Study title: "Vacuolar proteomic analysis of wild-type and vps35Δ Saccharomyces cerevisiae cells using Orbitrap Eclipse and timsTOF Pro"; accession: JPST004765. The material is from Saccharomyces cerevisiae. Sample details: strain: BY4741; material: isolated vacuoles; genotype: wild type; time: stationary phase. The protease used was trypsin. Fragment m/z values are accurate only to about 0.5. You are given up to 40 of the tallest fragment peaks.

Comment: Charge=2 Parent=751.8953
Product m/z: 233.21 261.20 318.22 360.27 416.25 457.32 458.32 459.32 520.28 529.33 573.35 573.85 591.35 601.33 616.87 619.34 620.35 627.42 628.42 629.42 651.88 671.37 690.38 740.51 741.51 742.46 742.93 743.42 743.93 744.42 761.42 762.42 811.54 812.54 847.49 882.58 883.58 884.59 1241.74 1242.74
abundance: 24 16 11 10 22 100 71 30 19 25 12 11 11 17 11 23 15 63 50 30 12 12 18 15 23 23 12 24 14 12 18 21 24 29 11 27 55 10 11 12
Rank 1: SLTNLQDDWVAIK
ID confidence: 60%
Lower-ranked matches: none
Peak annotations:
b5	529.33
b4	416.25
y10 2+	601.33
y11 2+	651.88
precursor-H2O 2+	742.93